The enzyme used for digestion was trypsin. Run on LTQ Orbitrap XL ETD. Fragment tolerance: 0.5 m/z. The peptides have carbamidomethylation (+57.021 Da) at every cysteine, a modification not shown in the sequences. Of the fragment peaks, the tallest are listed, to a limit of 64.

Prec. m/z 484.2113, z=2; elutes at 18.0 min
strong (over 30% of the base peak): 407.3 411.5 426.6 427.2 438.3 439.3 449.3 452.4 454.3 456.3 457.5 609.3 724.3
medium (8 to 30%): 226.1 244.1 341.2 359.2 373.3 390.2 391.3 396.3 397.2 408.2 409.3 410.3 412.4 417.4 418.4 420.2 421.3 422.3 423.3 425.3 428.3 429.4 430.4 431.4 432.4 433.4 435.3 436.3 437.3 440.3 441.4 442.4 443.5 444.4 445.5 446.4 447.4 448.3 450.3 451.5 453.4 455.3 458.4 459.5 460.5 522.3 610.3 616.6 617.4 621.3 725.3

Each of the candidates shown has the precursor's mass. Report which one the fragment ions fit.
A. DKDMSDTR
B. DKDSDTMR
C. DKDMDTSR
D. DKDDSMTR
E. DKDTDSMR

Selected: B, DKDSDTMR. Per candidate, the matched b and y ions number 7 for A, 9 for B, 6 for C, 7 for D and 7 for E.

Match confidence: confident
Annotated peaks: y6 (724.3) | y5 (609.3) | y7 2+ (426.6) | y3 (407.3) | y6 iso1 (725.3) | b2-H2O (226.1) | b3 (359.2) | y5 iso1 (610.3) | b3-H2O (341.2) | y3 iso1 (408.2) | y4 (522.3) | b2 (244.1)